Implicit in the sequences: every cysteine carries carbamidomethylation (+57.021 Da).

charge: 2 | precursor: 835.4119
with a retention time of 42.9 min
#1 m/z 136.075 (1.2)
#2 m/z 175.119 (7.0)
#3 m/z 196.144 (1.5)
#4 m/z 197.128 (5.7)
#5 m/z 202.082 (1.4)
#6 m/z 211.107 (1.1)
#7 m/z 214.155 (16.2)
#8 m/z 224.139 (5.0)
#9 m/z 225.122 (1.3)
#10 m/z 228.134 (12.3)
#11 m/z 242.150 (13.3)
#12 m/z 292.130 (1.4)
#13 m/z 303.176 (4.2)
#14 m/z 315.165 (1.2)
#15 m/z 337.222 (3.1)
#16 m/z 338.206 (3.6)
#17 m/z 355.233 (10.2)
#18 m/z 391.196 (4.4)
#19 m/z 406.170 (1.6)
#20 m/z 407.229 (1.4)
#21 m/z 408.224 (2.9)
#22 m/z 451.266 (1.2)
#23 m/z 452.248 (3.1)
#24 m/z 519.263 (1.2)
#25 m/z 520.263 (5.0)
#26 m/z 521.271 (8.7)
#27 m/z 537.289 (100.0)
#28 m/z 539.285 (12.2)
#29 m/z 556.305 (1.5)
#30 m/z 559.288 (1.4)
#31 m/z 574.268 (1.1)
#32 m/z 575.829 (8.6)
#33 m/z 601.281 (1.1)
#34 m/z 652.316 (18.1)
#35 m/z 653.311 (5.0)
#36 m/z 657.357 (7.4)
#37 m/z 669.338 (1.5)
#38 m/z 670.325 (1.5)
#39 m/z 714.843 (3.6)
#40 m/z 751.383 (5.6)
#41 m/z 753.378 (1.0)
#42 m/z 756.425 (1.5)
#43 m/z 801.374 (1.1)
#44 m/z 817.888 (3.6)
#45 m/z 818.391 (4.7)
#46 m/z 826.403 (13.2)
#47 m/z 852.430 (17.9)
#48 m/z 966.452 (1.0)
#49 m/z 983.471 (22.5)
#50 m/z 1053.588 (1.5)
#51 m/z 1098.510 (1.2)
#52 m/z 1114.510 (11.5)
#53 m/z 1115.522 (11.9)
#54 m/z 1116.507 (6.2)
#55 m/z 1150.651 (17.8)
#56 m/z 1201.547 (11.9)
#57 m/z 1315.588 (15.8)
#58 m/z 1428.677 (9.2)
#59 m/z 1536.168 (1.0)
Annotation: 175.12 [y(1)], 303.18 [y(2)], 537.29 [y(4)], 652.32 [y(5)], 751.38 [y(6)], 852.43 [y(7)], 983.47 [y(8)], 1114.51 [y(9)], 1201.55 [y(10)], 601.28 [y(10)++], 1315.59 [y(11)], 1428.68 [y(12)], 714.84 [y(12)++], 242.15 [b(2)], 355.23 [b(3)], 556.31 [b(5)], 818.39 [b(7)], 520.26 [y(4)-NH3], 966.45 [y(8)-NH3], 224.14 [b(2)-H2O], 225.12 [b(2)-NH3], 337.22 [b(3)-H2O], 338.21 [b(3)-NH3], 451.27 [b(4)-H2O], 452.25 [b(4)-NH3], 539.29 [b(5)-NH3], 669.34 [b(6)-H2O], 670.33 [b(6)-NH3], 1115.52 [b(10)-H2O], 1116.51 [b(10)-NH3], 214.16 [a(2)], 826.40 [p-H2O++], 202.08 [int. NS], 228.13 [int. LN], 315.17 [int. LNS]
Peptide call: QLLNSMMTVDPHQR - high
PTMs: none | Molecular formula: C69H116N22O22S2 | Precursor error: +1.0 ppm | Intensity explained: 81% | Bond coverage: 11 of 13 | From protein: Serine/threonine-protein kinase 16 (STK16, O75716) | Residues: 267-280

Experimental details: Species: Homo sapiens. Digest: trypsin. Acquired with HCD fragmentation.